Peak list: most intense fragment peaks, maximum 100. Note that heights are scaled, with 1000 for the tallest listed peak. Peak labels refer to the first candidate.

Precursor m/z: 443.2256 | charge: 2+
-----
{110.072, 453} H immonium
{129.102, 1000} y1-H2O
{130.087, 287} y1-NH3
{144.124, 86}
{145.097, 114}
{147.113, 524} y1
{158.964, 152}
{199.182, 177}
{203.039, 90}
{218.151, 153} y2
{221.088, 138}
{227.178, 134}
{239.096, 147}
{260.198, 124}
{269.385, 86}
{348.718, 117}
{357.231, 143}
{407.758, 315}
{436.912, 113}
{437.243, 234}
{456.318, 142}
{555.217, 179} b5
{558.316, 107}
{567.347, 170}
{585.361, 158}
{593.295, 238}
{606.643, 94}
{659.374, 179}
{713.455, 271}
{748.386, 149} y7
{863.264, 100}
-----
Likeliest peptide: HNSDTLAK [near certain]
Modifications: none | Chemical formula: C36H60N12O14 | Share of listed intensity explained: 43% | Bonds covered: 4 of 7 | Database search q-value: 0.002 | Observed mass: 884.437 Da

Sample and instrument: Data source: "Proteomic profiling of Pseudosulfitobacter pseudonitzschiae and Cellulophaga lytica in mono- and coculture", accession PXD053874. The study's record names Cellulophaga lytica and Pseudosulfitobacter pseudonitzschiae. Sample details: material: cells from agar colonies; medium: RMAR agar (1.2% agar). Cleaved with trypsin. MS/MS on Orbitrap Exploris 480, fragmentation by HCD.